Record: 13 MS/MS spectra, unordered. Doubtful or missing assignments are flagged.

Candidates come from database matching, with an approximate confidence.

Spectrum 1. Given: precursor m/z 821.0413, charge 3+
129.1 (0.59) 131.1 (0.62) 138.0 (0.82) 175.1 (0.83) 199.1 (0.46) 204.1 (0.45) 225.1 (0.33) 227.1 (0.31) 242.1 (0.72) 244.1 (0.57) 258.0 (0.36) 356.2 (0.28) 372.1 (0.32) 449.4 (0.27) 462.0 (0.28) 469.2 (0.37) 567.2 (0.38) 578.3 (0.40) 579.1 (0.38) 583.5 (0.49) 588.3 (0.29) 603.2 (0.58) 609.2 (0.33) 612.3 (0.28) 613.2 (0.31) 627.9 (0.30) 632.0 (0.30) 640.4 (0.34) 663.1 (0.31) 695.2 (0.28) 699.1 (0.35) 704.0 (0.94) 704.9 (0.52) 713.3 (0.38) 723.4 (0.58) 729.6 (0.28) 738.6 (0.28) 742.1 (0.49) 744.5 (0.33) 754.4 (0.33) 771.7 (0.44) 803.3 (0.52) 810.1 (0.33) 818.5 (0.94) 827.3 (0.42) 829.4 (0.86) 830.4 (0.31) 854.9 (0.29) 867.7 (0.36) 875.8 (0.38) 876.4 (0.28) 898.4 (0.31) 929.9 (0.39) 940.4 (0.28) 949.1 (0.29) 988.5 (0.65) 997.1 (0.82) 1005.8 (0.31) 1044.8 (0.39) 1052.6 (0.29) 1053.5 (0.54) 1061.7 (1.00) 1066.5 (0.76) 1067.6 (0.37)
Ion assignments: y1 (175.1), y5 (603.2), y7 (829.4), y14++ (803.3), y15++ (867.7), b2 (242.1), b5 (613.2), b16++ (929.9), y8-H3PO4 (898.4), y11-H3PO4++ (612.3), y12-H2O++ (695.2), y16-H3PO4++ (876.4), b8-NH3 or y17-H3PO4++ (940.4), y7 13C (830.4)
Putative IDs:
1. LQENQDQTPSRPAS[Phospho]PESNLNR (prob. 0.75)
2. LQENQDQT[Phospho]PSRPASPESNLNR (prob. 0.20)
Positional isomers that this scan does not fully resolve.

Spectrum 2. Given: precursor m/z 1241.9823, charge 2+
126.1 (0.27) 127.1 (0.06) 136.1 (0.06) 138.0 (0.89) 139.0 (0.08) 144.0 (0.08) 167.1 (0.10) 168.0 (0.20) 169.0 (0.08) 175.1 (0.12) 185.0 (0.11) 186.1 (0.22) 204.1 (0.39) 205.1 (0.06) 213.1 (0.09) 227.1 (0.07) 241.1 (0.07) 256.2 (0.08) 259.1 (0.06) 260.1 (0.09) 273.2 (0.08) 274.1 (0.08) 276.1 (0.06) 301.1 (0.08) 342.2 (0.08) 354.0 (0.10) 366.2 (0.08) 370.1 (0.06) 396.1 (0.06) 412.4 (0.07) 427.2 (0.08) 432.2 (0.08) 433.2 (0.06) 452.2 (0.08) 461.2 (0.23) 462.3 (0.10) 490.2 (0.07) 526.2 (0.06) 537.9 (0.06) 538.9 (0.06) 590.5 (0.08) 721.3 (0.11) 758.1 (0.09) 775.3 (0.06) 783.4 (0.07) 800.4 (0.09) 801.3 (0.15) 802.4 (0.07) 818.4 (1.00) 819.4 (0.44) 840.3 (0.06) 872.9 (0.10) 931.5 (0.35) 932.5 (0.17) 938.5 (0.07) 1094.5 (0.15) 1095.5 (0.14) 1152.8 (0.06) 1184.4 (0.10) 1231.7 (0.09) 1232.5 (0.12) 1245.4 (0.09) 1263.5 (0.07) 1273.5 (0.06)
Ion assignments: y1 (175.1), y2 (276.1), y4 (461.2), y6 (721.3), y7 (818.4), y8 (931.5), y9 (1094.5), y10 (1231.7), y2-NH3 (259.1), y7-H2O (800.4), y7-NH3 (801.3), b3-NH3 (301.1), Imm-Y (136.1), y7-NH3 13C (802.4), y7 13C (819.4), y8 13C (932.5)
Putative IDs:
1. EMGTDGYS[Phospho]DSEHYLPMEGQTR (prob. 0.35)
2. EMGT[Phospho]DGYSDSEHYLPMEGQTR (prob. 0.30)
3. EMGTDGYSDS[Phospho]EHYLPMEGQTR (prob. 0.30)
Positional isomers that this scan does not fully resolve.

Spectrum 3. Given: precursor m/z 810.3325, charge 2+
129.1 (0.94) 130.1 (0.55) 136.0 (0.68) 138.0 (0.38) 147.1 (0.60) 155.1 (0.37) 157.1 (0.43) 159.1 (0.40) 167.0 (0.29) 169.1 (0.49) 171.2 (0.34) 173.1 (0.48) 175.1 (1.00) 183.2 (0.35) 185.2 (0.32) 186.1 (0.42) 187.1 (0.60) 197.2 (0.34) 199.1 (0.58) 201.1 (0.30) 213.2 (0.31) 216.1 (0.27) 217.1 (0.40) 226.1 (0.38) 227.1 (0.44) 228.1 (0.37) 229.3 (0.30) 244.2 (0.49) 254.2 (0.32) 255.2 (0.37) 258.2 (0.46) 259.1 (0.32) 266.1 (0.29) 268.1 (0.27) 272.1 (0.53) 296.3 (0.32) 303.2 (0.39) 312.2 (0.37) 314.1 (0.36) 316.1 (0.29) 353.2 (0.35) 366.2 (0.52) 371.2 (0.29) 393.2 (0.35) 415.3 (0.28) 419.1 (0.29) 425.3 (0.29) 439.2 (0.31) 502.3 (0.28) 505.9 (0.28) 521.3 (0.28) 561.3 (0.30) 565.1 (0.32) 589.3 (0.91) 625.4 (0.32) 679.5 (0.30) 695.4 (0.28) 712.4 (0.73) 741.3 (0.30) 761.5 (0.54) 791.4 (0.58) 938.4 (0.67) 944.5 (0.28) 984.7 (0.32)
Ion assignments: none
Putative IDs: no peptide assigned

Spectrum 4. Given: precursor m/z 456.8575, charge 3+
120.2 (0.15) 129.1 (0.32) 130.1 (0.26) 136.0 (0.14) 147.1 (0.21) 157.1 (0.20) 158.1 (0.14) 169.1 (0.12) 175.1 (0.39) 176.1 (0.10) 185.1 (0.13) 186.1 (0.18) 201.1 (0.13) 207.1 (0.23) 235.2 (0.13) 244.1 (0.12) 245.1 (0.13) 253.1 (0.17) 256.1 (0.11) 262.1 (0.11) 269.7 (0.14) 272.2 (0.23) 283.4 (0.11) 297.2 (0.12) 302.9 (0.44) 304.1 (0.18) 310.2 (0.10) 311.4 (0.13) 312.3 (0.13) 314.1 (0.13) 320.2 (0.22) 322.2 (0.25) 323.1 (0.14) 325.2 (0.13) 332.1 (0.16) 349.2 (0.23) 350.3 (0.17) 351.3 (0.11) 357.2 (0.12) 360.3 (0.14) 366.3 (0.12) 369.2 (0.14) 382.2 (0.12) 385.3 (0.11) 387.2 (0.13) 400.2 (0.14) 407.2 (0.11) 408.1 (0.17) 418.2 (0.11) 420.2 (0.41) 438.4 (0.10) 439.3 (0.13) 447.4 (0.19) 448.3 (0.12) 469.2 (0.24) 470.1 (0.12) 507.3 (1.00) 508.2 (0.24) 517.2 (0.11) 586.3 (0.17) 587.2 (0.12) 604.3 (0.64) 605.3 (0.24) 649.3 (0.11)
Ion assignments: y1 (175.1), y2 (262.1), y3 (349.2), y4 (420.2), y5 (507.3), y6 (604.3), y6++ (302.9), b3 (400.2), y1-H2O (157.1), b3-H2O (382.2), b4-H3PO4 (469.2), a2 or b4-H3PO4++ (235.2), b2-H2O or y2-NH3 (245.1), y5 13C (508.2), y6 13C (605.3)
Putative IDs:
1. FDHS[Phospho]PTPSASSR (prob. 0.65)
2. FDHSPT[Phospho]PSASSR (prob. 0.35)
Positional isomers that this scan does not fully resolve.

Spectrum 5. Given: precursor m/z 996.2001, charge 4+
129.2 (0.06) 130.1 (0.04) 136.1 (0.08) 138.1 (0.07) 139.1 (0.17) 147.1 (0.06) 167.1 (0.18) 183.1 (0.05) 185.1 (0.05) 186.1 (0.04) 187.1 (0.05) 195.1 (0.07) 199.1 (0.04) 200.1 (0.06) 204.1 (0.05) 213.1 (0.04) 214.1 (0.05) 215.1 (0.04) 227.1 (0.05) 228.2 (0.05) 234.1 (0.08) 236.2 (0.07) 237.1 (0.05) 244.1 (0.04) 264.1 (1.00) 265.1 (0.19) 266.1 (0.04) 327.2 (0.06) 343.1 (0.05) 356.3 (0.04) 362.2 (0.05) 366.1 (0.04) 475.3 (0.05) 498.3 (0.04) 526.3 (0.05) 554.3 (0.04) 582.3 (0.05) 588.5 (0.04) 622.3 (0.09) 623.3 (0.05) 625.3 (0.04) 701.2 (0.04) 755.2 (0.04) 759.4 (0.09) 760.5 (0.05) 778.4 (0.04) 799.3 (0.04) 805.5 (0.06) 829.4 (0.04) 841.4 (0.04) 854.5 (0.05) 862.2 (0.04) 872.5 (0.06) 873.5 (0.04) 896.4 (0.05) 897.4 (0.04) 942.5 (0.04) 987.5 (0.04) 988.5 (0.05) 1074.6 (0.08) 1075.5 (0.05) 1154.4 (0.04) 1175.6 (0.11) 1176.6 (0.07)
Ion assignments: none
Putative IDs: unknown

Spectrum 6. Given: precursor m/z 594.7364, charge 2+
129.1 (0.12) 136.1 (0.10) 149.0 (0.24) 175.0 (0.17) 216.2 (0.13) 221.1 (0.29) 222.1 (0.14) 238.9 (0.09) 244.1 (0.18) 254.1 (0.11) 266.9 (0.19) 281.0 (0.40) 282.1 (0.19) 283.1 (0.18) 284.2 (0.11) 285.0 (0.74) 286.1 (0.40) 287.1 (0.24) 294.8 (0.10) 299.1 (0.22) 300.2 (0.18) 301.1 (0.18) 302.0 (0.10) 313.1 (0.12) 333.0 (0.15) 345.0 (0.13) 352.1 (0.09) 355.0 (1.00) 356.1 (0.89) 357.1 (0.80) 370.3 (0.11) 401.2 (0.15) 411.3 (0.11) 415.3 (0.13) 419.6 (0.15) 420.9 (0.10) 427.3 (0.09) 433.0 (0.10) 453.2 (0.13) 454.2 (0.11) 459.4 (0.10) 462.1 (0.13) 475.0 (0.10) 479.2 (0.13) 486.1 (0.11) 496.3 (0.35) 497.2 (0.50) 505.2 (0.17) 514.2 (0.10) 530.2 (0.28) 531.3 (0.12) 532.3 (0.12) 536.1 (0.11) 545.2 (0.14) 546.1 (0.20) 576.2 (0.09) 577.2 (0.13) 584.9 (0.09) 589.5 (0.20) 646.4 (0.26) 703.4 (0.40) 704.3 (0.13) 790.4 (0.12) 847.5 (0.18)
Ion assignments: y1 (175.0), y6 (532.3), y7 (589.5), y8 (646.4), y9 (703.4), y10 (790.4), y11 (847.5), b5 (486.1), b3-H3PO4 (244.1), y9 13C (704.3)
Putative IDs:
1. SS[Phospho]SGSGGGGATGAR (prob. 0.40)
2. S[Phospho]SSGSGGGGATGAR (prob. 0.35)
3. SSS[Phospho]GSGGGGATGAR (prob. 0.20)
Positional isomers that this scan does not fully resolve.

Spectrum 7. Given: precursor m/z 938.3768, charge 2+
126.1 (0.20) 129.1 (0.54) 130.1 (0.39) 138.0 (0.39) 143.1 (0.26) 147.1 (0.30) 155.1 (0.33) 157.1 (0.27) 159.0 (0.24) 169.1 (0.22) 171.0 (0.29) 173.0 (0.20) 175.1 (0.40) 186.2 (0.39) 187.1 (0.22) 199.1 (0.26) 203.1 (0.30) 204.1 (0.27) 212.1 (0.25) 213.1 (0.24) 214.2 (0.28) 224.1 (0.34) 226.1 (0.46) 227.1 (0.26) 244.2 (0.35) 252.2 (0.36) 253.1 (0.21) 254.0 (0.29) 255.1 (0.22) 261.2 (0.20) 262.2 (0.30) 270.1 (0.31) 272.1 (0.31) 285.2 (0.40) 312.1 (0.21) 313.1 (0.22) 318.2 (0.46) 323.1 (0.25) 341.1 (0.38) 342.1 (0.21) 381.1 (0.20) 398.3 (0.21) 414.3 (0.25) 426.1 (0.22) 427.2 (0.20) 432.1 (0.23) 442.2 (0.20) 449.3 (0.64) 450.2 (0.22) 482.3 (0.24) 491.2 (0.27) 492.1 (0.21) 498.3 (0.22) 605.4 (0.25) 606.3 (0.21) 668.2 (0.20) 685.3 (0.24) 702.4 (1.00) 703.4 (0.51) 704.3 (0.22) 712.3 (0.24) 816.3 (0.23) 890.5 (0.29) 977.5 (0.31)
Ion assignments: y1 (147.1), y2 (261.2), y3 (318.2), y4 (449.3), y6 (605.4), y8 (816.3), b2 (203.1), y1-H2O (129.1), b3-H2O (272.1), a2 (175.1), a3 (262.2), y7 or b7-H3PO4 (702.4), y4 13C (450.2)
Putative IDs:
1. SDSSLET[Phospho]MENPGVMGNK (prob. 0.65)
2. SDS[Phospho]SLETMENPGVMGNK (prob. 0.15)
3. SDSS[Phospho]LETMENPGVMGNK (prob. 0.10)
4. S[Phospho]DSSLETMENPGVMGNK (prob. 0.05)
Positional isomers that this scan does not fully resolve.

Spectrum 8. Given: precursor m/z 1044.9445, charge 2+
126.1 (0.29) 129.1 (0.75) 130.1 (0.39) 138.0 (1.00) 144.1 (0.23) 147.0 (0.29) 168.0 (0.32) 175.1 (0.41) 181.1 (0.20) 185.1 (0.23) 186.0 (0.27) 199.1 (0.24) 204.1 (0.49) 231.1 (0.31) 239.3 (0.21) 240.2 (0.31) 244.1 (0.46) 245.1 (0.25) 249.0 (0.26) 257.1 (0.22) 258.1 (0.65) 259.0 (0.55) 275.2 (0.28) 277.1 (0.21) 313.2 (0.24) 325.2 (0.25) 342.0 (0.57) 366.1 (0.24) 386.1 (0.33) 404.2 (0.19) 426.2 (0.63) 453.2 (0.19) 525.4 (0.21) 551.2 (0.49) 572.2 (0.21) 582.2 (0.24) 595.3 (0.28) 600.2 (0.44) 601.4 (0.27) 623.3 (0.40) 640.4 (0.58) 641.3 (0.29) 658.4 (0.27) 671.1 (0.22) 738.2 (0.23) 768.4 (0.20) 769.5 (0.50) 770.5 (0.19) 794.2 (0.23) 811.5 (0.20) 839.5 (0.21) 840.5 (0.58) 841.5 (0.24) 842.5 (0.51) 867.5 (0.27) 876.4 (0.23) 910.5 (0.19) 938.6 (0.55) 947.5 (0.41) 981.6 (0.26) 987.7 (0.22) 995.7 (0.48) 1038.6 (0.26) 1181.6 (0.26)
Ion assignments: none
Putative IDs: no peptide assigned

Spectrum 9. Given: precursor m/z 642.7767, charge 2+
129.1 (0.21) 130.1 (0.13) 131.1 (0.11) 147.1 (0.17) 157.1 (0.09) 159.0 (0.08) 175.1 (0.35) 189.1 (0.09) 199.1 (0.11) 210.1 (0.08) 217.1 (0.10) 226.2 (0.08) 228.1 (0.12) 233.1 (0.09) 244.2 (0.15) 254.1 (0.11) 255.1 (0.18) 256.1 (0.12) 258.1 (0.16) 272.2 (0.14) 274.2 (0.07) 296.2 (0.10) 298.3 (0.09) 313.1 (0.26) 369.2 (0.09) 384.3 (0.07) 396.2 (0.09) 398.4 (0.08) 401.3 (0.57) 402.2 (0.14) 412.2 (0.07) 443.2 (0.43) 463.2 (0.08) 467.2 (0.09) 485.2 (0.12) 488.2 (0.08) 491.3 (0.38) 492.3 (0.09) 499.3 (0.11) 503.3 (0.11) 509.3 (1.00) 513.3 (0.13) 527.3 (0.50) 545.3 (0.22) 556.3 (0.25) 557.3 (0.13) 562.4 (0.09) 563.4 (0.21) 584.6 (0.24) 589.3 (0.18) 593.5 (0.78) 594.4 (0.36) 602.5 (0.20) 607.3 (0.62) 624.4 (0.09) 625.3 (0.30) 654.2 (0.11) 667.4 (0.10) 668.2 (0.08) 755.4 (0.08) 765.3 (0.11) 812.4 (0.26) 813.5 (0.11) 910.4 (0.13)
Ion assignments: y1 (147.1), y2 (244.2), y6 (654.2), y9 (910.4), y12++ (607.3), b2 (159.0), b6 (503.3), y1-H2O (129.1), y2-H2O (226.2), y3-H3PO4 (313.1), y4-H3PO4 (412.2), y5-H3PO4 (499.3), y6-H3PO4 (556.3), y7-NH3 (765.3), y8-H3PO4 (755.4), y9-H3PO4 (812.4), b3-H2O (228.1), b6-H2O (485.2), precursor-H3PO4++ (593.5), y9-H3PO4 13C (813.5)
Putative IDs:
1. ASSEGAQGSVS[Phospho]PK (prob. 0.95)

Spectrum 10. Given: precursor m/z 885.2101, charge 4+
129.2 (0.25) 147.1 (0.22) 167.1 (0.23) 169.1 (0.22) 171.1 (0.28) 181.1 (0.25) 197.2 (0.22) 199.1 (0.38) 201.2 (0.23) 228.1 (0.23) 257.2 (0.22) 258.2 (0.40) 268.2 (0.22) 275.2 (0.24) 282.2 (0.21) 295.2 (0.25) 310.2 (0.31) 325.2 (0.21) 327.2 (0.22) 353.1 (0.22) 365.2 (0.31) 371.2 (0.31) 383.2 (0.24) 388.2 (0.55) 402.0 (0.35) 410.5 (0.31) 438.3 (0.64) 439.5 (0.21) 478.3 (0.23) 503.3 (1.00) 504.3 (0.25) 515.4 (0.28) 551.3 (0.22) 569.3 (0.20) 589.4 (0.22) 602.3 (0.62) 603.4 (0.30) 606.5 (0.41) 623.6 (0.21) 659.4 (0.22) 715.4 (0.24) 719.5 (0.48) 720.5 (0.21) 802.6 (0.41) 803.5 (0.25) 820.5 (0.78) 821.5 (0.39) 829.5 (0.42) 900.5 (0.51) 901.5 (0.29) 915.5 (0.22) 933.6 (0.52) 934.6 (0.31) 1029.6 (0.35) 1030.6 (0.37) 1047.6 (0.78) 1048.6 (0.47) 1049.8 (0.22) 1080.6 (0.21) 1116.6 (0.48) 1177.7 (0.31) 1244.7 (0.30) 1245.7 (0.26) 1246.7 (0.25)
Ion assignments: y1 (147.1), y2 (275.2), y3 (388.2), y4 (503.3), y5 (602.3), y6 (715.4), y7 (829.5), y8 (900.5), y9 (1029.6), y10 (1116.6), y12 (1244.7), b3 (325.2), b4 (438.3), b5++ (268.2), b6 (606.5), b7 (719.5), b8 (820.5), b9 (933.6), b10 (1047.6), b12++ (623.6), y2-H2O (257.2), y2-NH3 (258.2), b6-NH3 (589.4), b8-H2O (802.6), b9-H2O (915.5), y9++ or b10-H2O++ (515.4), b10-NH3 or b20-H2O++ (1030.6), b4 13C (439.5), y4 13C (504.3), y5 13C (603.4), b7 13C (720.5), b8 13C (821.5), y8 13C (901.5), b9 13C (934.6), b10 13C (1048.6)
Putative IDs:
1. KPVLPALTINPTIAEGPS[Phospho]PTSEGASEANLVDLQK (prob. 0.65)
2. KPVLPALTINPTIAEGPSPTS[Phospho]EGASEANLVDLQK (prob. 0.20)
3. KPVLPALTINPTIAEGPSPT[Phospho]SEGASEANLVDLQK (prob. 0.15)
Positional isomers that this scan does not fully resolve.

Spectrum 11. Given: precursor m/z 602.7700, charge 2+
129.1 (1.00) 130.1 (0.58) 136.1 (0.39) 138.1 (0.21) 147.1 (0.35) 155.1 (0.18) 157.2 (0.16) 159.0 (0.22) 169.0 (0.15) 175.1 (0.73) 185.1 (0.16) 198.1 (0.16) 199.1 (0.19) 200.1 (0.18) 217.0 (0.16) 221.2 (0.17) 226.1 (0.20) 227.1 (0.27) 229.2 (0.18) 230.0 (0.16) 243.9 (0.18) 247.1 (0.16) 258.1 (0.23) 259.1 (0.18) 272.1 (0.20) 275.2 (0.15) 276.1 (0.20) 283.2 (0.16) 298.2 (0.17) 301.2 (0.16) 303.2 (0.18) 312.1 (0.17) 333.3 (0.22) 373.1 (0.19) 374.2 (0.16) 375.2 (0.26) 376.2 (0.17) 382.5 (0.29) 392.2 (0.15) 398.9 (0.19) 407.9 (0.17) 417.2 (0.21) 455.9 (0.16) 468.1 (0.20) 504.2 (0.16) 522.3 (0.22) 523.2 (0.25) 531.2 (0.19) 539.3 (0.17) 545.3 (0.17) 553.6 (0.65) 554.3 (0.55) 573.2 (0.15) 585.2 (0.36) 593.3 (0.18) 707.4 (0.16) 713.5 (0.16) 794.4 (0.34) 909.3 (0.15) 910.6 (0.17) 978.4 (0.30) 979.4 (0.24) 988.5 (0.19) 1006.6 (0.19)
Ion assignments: y1 (175.1), y4 (522.3), y5 (593.3), y6 (707.4), y7 (794.4), y8 (909.3), y1-H2O (157.2), y3-H2O (417.2), y9-H3PO4 (978.4), b2-H3PO4 (198.1), b6-H3PO4 (585.2), precursor-H3PO4++ (553.6)
Putative IDs:
1. KS[Phospho]DSNASFLR (prob. 0.95)

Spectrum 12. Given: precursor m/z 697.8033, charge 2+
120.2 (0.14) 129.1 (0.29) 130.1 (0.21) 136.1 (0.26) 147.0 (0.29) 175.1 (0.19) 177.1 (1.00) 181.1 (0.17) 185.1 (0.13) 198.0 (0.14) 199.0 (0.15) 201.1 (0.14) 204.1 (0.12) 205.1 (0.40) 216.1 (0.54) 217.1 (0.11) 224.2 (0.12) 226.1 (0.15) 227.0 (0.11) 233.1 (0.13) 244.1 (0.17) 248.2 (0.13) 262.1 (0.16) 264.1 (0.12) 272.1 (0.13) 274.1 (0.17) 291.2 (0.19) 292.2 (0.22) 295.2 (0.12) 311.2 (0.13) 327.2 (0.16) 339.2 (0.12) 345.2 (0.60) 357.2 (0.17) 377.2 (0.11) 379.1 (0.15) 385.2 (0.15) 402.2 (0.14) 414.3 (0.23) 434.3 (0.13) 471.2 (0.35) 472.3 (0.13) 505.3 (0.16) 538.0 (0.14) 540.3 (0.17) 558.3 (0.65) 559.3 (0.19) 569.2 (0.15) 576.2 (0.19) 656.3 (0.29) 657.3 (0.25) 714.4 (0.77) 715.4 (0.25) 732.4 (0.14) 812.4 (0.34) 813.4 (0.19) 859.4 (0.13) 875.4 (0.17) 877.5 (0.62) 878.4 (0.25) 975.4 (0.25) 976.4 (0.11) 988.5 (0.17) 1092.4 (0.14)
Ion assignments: y1 (147.0), y2 (248.2), y3 (345.2), y5 (569.2), y6 (656.3), y8 (812.4), y9 (975.4), b2 (205.1), b3 (292.2), y1-H2O (129.1), y3-H2O (327.2), y4-H3PO4 (414.3), y5-H3PO4 (471.2), y6-H3PO4 (558.3), y8-H3PO4 (714.4), y9-H3PO4 (877.5), b3-H2O (274.1), b4-H2O (402.2), a2 (177.1), a3 (264.1), Imm-F (120.2), Imm-Y (136.1), y5-H3PO4 13C (472.3), y6-H3PO4 13C (559.3), y8-H3PO4 13C (715.4), y8 13C (813.4), y9-H3PO4 13C (878.4), y9 13C (976.4)
Putative IDs:
1. GFSQYGVSGS[Phospho]PTK (prob. 0.98)

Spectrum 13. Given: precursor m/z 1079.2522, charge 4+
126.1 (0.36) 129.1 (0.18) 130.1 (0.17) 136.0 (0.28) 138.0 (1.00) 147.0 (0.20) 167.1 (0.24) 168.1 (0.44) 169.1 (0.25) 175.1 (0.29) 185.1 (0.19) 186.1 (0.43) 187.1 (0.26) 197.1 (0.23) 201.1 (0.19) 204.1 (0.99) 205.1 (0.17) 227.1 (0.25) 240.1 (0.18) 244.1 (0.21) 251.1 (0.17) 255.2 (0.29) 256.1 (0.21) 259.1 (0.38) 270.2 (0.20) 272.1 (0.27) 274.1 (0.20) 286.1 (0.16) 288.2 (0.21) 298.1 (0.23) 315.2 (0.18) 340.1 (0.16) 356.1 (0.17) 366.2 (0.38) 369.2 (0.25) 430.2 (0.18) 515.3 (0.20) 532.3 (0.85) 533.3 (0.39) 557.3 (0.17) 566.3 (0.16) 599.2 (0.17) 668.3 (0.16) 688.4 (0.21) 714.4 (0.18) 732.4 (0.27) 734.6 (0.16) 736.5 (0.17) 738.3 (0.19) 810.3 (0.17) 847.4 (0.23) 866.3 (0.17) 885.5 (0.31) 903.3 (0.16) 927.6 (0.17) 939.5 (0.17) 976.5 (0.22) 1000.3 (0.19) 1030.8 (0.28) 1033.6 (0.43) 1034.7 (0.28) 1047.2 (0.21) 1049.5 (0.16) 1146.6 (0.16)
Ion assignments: none
Putative IDs: no reliable match

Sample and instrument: The sample was prepared from Mus musculus. Measurements were performed with Orbitrap Fusion Lumos as the instrument. Fragment masses are of low resolution, good to about 0.5 m/z.